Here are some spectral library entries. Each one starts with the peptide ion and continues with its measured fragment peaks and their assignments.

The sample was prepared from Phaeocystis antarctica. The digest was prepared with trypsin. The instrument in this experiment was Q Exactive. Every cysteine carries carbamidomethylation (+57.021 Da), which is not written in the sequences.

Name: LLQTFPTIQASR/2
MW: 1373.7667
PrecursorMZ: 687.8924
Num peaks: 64
101.072 35 Imm-Q
102.055 16
110.072 20
120.081 83 Imm-F
127.087 5
129.066 6
129.102 38
130.086 19
136.076 20
147.113 36
155.082 12
159.076 7
159.092 19
169.097 6
169.134 6
171.113 9
173.092 6
173.128 11
175.119 26 y1
183.077 17
183.149 53
185.092 9
191.118 31
197.129 8
199.108 6
199.181 57 a2
200.103 27
201.087 7
201.123 12
211.144 14
212.103 18
213.087 7
213.160 6
215.139 9
219.114 14
227.176 34 b2
230.113 10
242.150 8
243.134 7
245.076 8
249.124 7
260.196 8
261.158 6
270.107 17
282.109 6
288.118 6
325.186 7
333.190 10 y3
340.260 6
355.234 7 b3
371.239 25
386.719 11 y7^2
461.244 7 y4
565.800 11 y10-H2O^2
566.293 8 y10-NH3^2
675.379 7 y6
701.437 5
772.432 100 y7
861.460 14
919.502 23 y8
932.471 7
1020.544 31 y9
1148.590 9
1149.619 5
Estimated confidence: 0.99

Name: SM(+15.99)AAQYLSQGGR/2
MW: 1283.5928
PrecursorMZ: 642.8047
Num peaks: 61
92.014 12
101.071 27 Imm-Q
102.055 16
110.071 14
115.087 30
116.071 7
120.081 16
126.054 9
129.102 88
130.087 13
136.039 16
136.075 39 Imm-Y
141.102 16
143.081 69
147.112 33
154.050 49
157.096 28
157.133 9
159.076 12
169.097 26
171.076 36 b2-CH4SO
171.112 10
171.149 32
173.092 10
173.129 8
175.119 76 y1
185.091 13
185.128 10
187.071 11
195.113 8
199.143 12
214.119 82
216.097 9
219.079 8
226.117 8
230.079 11
235.074 68 b2
242.114 13 b3-CH4SO
244.165 12
256.130 9
285.154 10
306.111 59 b3
377.148 9 b4
399.218 37
417.217 10 y4
451.732 13
500.259 100
504.251 29 y5
611.306 9
617.334 40 y6
692.321 10
780.394 51 y7
796.432 10
797.422 34
805.397 11
902.454 32
903.446 10
908.447 35 y8
979.485 36 y9
999.511 60
1050.522 31 y10
Estimated confidence: 0.99

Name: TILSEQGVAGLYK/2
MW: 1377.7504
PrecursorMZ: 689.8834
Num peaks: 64
101.071 17 Imm-Q
102.055 16 Imm-E
110.072 8
115.087 6
120.081 31
129.066 7
129.102 30 y1-H2O
130.086 12 y1-NH3
136.075 30 Imm-Y
141.102 11
143.118 7
147.113 22 y1
155.081 5
155.118 7
157.133 5
158.092 4
159.076 5
159.091 6
169.097 11
173.128 9
175.119 16
183.113 13
183.149 5
185.128 7
185.165 8
187.144 100 a2
197.129 7 b2-H2O
199.180 7
200.139 36
201.123 36
213.159 5
215.139 56 b2
217.081 5
226.118 9
228.134 29 internal-GVA
229.118 30
240.096 5
240.134 9
242.149 4 internal-AGL
244.165 8
254.150 4
259.092 6
262.118 5
283.143 5
299.171 20
310.176 8 y2
335.193 4
358.161 17
396.188 5
480.283 10 y4
509.203 5
551.322 13 y5
570.287 17
634.284 26
707.411 12 y7
747.361 5
767.340 11
799.347 14
818.448 9 y8-NH3
861.412 5
1008.471 6
1051.538 15 y10
1164.632 14 y11
1165.615 8
Estimated confidence: 0.99